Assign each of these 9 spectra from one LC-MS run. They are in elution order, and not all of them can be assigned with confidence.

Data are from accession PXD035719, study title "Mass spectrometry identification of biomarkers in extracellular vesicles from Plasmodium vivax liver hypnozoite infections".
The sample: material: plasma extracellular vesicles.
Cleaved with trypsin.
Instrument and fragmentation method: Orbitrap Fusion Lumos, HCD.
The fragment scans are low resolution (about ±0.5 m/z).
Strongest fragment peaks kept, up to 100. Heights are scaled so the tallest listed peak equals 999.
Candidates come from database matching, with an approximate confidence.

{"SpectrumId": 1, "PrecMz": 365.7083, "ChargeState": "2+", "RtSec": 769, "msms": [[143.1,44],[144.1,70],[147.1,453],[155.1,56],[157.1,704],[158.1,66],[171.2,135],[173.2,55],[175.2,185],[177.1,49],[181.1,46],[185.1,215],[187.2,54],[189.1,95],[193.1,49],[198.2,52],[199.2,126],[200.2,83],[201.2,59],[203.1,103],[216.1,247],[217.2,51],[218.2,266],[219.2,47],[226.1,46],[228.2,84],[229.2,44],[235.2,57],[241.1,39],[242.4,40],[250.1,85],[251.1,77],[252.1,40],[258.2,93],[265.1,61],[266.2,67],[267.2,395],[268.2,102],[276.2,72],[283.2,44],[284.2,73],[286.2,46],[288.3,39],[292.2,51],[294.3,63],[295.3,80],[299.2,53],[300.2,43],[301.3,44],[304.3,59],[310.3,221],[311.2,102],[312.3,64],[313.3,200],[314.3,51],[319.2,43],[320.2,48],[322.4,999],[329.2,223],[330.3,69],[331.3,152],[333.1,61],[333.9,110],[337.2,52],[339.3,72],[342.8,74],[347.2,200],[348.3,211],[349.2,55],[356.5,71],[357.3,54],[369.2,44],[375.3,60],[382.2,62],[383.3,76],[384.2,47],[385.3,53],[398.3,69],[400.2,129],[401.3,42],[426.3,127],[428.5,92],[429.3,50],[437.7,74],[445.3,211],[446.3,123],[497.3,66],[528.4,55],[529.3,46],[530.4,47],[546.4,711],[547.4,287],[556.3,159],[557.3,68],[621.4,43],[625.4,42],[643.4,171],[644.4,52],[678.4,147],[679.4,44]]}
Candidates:
1. SPTNLAK (90%)
Chemical formula: C31H55N9O11
Calculated monoisotopic mass: 729.4021 Da
Mass error: -0.1 ppm
Bonds covered: 6 of 6
What each peak is: y1 = 147.1, a2 = 157.1, b2 = 185.1, y2 = 218.2, a3 = 258.2, b3 = 286.2, y3-18 or y6-18^2 = 313.3, y6^2 = 322.4, y3 = 331.3, b4-18 = 382.2, b4 = 400.2, b4 13C = 401.3, y4 = 445.3, y5-18 = 528.4, y5 = 546.4, y5 13C = 547.4, a6 = 556.3, y6-18 = 625.4, y6 = 643.4, y6 13C = 644.4

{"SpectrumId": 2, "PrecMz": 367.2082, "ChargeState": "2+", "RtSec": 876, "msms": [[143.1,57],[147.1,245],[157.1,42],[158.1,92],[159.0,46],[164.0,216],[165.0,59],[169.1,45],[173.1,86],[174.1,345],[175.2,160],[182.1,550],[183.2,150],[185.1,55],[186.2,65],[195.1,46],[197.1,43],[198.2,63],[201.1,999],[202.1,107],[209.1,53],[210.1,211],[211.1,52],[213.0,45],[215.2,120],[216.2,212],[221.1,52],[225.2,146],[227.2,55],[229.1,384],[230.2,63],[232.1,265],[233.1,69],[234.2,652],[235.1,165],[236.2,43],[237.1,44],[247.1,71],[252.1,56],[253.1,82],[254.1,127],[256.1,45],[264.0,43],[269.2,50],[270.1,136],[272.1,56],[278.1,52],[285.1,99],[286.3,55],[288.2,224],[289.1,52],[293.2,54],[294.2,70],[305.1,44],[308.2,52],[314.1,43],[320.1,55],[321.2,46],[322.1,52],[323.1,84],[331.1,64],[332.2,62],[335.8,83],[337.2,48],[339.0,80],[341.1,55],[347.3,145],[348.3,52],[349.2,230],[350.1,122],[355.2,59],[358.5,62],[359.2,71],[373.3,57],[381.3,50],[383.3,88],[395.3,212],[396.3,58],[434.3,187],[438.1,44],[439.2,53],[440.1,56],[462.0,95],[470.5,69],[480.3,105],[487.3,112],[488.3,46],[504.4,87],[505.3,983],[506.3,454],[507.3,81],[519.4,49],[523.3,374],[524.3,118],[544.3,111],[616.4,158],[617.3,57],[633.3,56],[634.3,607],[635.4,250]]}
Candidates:
1. VEASISK (95%)
Chemical formula: C31H56N8O12
Calculated monoisotopic mass: 732.4018 Da
Mass error: +0.1 ppm
Bonds covered: 6 of 6
What each peak is: y1 = 147.1, a2 = 201.1, b2 = 229.1, y2 = 234.2, y5^2 = 253.1, y3 = 347.3, y4 = 434.3, y5-18 = 487.3, y5 = 505.3, y6-18 = 616.4, y6 = 634.3, y6 13C = 635.4

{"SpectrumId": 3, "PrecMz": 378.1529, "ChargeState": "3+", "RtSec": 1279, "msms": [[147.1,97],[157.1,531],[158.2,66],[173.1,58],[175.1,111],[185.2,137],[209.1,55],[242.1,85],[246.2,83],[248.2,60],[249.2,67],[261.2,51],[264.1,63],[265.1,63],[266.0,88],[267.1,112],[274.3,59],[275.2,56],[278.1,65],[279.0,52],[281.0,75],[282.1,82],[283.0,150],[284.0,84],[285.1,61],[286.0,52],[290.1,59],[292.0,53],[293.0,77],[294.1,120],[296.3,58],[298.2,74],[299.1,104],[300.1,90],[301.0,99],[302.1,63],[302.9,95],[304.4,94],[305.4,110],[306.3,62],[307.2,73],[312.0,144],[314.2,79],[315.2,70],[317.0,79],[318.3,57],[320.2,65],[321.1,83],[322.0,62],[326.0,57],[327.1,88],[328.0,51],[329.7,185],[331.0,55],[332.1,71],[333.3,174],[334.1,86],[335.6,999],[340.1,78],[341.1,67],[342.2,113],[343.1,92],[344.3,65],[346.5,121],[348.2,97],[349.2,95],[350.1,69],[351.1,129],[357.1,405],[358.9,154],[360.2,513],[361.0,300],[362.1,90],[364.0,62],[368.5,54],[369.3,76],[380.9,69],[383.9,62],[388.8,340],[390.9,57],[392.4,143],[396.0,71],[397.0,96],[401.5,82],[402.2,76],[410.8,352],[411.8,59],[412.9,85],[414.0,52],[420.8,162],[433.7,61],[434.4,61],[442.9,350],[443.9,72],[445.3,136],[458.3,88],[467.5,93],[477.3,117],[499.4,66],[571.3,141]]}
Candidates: unknown

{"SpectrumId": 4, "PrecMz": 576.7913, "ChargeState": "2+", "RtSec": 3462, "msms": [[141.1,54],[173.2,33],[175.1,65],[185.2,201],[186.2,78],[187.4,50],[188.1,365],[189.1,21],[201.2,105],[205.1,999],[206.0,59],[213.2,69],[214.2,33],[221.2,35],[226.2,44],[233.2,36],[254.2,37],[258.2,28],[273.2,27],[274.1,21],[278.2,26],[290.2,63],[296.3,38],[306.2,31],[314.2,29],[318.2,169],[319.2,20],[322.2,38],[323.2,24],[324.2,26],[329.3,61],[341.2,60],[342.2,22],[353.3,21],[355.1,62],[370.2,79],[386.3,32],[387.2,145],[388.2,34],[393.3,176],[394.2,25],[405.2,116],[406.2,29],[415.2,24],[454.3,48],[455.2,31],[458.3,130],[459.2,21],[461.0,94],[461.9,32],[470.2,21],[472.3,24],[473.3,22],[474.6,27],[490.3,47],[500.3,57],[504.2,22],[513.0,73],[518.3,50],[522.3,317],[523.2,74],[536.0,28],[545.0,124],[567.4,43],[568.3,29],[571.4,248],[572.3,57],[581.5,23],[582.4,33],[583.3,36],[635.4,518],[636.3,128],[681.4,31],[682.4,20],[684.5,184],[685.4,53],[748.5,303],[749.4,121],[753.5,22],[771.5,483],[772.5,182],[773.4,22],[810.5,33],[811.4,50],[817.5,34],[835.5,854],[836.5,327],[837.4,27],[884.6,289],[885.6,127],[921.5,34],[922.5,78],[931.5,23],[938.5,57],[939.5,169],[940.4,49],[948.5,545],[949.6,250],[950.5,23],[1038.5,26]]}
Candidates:
1. GM[+15.9949]ISLLEAM[+15.9949]R (99%)
Chemical formula: C47H85N13O16S2
Calculated monoisotopic mass: 1151.5679 Da
Mass error: +0.2 ppm
Bonds covered: 8 of 9
What each peak is: y1 = 175.1, b2 = 205.1, a3 = 290.2, b3 = 318.2, y2 = 322.2, b4-18 = 387.2, y3 = 393.3, y3 13C = 394.2, b4 = 405.2, b4 13C = 406.2, b5-18 = 500.3, b5 = 518.3, y4 = 522.3, y4 13C = 523.2, y5 = 635.4, y5 13C = 636.3, y6 = 748.5, y6 13C = 749.4, y7-18 = 817.5, y7 = 835.5, y7 13C = 836.5, y8 = 948.5, y8 13C = 949.6

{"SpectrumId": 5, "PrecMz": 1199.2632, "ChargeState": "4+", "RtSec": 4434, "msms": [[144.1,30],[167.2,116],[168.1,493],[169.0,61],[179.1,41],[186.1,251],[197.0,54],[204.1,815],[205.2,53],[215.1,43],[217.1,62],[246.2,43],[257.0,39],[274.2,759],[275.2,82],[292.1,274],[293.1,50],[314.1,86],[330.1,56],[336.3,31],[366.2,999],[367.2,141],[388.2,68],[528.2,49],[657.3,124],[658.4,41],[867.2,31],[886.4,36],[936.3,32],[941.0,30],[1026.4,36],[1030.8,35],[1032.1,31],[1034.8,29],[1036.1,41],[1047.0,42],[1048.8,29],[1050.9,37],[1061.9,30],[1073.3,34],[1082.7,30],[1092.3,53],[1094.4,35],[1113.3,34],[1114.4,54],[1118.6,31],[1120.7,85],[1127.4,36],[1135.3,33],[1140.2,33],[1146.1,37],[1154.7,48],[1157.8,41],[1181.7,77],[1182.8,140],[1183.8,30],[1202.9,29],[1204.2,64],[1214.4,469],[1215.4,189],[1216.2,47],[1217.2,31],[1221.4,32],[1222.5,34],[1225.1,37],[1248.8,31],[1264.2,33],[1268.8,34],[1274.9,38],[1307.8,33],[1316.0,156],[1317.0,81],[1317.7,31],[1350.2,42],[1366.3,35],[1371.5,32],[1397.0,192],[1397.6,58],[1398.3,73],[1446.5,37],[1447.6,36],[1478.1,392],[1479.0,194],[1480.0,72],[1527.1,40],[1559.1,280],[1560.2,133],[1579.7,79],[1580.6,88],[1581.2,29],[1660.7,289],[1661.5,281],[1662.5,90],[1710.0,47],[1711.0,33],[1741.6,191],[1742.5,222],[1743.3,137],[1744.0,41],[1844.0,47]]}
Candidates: unidentified

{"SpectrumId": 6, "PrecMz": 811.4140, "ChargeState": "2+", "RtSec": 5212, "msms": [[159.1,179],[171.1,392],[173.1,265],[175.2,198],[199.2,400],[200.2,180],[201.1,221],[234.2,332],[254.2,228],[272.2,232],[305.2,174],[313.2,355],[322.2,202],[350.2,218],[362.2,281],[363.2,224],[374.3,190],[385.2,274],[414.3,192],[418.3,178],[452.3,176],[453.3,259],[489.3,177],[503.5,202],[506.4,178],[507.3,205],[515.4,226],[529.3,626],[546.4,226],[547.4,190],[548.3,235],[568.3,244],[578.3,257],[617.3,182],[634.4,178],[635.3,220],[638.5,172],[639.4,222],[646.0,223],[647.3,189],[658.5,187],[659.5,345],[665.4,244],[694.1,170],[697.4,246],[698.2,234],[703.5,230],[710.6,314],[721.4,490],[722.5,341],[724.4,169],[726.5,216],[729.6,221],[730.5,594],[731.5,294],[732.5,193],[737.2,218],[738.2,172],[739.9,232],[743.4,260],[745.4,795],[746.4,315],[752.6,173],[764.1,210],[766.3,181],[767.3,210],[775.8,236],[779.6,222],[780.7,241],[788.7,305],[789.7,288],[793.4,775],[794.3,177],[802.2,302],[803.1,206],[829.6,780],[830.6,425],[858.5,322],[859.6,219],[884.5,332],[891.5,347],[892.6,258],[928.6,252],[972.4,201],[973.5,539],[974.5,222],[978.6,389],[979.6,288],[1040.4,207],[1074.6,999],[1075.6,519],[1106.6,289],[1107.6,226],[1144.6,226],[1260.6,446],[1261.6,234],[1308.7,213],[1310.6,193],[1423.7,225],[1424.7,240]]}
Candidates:
1. VVYWTDISEPSIGR (99%)
Chemical formula: C74H112N18O23
Calculated monoisotopic mass: 1620.8148 Da
Mass error: -0.8 ppm
Bonds covered: 9 of 13
What each peak is: imm(W) = 159.1, a2 = 171.1, y1 = 175.2, b2 = 199.2, b3 = 362.2, y4-18 = 414.3, y5 = 529.3, b4 = 548.3, y6 = 658.5, y7 = 745.4, y7 13C = 746.4, prec-18^2 = 802.2, y8 = 858.5, y8 13C = 859.6, y9 = 973.5, y9 13C = 974.5, y10 = 1074.6, y10 13C = 1075.6, y11 = 1260.6, y11 13C = 1261.6, y12 = 1423.7, y12 13C = 1424.7

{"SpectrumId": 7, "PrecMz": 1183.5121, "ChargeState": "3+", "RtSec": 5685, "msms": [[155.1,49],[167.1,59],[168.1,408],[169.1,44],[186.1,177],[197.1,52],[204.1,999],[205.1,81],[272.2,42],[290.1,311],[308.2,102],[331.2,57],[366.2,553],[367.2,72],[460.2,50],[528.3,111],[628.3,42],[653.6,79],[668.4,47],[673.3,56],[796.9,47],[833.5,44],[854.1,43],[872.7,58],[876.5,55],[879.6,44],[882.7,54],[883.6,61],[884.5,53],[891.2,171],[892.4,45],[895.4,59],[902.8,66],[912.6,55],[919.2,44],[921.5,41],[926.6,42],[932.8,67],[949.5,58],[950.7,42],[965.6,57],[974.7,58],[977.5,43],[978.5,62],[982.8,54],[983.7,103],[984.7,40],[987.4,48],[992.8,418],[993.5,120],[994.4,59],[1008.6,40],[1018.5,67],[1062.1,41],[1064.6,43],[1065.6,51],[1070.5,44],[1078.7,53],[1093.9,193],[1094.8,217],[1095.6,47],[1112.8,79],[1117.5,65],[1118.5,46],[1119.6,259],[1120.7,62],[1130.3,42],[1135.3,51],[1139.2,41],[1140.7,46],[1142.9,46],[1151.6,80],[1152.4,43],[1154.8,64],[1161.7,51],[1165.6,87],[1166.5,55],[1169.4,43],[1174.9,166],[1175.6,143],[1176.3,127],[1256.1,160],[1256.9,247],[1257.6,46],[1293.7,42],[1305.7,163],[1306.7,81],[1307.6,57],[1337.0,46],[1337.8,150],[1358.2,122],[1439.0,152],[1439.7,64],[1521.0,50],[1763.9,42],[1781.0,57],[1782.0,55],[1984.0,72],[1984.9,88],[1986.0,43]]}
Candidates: none found

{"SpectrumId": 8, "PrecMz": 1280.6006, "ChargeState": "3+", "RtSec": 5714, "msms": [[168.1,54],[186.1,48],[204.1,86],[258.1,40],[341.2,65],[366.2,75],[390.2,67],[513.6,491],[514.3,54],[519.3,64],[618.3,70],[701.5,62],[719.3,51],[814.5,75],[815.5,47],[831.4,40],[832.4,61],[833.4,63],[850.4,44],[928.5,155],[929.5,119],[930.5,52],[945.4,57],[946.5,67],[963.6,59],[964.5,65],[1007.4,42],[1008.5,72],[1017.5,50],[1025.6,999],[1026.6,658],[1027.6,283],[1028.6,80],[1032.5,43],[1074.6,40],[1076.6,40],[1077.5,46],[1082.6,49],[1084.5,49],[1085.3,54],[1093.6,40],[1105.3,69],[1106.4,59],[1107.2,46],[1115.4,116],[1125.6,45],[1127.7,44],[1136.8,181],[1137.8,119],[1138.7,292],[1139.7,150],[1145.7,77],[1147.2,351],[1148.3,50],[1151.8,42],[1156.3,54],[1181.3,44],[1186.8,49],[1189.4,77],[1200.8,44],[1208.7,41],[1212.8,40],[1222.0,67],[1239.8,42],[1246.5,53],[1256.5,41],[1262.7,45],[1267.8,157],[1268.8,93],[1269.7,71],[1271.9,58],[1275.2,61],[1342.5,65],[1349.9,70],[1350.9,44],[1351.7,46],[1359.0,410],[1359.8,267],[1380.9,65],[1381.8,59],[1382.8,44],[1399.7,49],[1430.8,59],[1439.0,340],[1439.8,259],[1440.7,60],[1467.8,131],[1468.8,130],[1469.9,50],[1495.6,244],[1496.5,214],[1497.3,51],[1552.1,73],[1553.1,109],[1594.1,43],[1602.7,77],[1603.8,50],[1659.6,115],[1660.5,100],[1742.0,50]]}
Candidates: unknown

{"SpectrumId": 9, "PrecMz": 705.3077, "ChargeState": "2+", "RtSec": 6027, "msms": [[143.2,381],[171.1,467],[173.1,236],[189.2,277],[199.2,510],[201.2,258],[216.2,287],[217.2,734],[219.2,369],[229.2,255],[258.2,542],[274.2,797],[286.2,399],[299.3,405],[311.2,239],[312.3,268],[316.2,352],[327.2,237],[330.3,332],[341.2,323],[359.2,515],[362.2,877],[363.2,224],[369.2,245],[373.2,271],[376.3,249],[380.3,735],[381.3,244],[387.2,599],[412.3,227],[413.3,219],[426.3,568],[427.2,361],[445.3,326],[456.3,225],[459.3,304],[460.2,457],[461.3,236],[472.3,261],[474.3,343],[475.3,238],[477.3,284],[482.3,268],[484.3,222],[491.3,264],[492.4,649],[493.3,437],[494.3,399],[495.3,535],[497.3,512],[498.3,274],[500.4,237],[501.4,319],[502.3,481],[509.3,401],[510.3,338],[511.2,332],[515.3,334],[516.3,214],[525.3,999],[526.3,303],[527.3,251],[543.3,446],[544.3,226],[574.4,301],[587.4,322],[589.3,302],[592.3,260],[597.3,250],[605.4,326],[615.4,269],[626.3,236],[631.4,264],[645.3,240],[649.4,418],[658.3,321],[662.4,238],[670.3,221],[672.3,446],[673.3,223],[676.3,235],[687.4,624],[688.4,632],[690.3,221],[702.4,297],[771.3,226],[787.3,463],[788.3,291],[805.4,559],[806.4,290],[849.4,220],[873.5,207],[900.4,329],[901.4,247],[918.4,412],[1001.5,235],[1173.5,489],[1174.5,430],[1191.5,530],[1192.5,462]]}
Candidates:
1. ESYYFDLTDGLS (95%)
Chemical formula: C64H88N12O24
Calculated monoisotopic mass: 1408.6034 Da
Mass error: -1.8 ppm
Bonds covered: 7 of 11
What each peak is: a2 = 189.2, b2-18 = 199.2, y2-18 = 201.2, b2 = 217.2, y2 = 219.2, b3-18 = 362.2, b3-18 13C = 363.2, y4-18 = 373.2, b3 = 380.3, b3 13C = 381.3, y5 = 492.4, b4 = 543.3, y6 = 605.4, a5 = 662.4, b5-18 = 672.3, b5-18 13C = 673.3, b5 = 690.3, y7-18 = 702.4, b6-18 = 787.3, b6-18 13C = 788.3, b6 = 805.4, b6 13C = 806.4, b7-18 = 900.4, b7 = 918.4, b8-18 = 1001.5, b10 = 1191.5, b10 13C = 1192.5